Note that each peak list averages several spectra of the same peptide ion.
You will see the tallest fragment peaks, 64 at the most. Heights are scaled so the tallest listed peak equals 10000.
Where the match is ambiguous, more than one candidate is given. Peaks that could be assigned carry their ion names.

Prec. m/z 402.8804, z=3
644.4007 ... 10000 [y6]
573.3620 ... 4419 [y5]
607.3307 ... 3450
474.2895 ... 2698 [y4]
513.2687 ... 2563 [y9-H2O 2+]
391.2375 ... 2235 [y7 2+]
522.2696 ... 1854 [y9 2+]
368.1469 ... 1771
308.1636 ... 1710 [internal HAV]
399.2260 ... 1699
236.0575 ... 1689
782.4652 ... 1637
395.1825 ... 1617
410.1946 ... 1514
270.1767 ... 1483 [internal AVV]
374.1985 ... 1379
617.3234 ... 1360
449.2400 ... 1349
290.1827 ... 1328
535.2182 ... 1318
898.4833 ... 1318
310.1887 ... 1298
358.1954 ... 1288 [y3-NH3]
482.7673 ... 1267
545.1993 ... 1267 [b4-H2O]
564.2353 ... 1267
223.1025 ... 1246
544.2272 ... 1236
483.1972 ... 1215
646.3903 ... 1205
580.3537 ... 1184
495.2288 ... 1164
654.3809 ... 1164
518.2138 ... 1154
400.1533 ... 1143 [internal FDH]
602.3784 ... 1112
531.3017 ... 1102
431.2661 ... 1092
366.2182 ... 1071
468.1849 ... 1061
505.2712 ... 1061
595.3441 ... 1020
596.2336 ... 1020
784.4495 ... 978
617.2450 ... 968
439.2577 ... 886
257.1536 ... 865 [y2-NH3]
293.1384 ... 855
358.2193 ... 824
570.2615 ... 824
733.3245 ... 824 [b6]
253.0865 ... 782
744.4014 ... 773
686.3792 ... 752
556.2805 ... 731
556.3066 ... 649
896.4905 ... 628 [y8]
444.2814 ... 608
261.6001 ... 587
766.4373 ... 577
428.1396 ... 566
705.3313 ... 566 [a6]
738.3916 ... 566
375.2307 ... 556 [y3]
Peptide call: YFDHAVVTVR
Confidence: high, 99%
Also possible: n/a
Formula: C56H83N15O15; Share of listed intensity explained: 38%; Bond coverage: 7 of 9; Order taken from the database: T8-R10

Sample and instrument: The specimen is from Zea mays. The spectra were recorded with CID fragmentation.